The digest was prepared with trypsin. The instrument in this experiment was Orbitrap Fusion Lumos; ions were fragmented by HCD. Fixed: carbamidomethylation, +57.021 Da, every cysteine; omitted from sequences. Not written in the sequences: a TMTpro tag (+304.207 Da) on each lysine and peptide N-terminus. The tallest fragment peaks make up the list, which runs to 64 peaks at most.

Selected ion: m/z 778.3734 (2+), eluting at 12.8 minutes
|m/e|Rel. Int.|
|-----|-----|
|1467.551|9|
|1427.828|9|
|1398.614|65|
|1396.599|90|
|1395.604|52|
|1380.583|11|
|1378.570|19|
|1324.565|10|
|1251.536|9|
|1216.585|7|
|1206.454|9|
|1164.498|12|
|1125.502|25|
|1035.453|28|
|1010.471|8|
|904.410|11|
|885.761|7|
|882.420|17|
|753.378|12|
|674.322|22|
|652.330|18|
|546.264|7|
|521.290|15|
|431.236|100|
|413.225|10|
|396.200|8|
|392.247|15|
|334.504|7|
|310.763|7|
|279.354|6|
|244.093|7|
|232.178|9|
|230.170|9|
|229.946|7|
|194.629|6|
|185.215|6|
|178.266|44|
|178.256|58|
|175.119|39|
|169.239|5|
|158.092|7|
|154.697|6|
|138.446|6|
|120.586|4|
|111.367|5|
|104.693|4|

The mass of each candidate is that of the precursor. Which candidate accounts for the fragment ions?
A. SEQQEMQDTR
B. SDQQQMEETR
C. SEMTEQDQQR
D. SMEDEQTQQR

C (SEMTEQDQQR). Series b and y, matched ions: 5 for A, 3 for B, 14 for C and 7 for D.

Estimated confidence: near certain, 99%
Annotation: 158.092 = y1-NH3+; 175.119 = y1+; 392.247 = b1+; 413.225 = y3-H2O+; 431.236 = y3+; 521.290 = b2+; 546.264 = y4+; 652.330 = b3+; 674.322 = y5+; 753.378 = b4+; 882.420 = b5+; 904.410 = y7+; 1010.471 = b6+; 1035.453 = y8+; 1125.502 = b7+; 1164.498 = y9+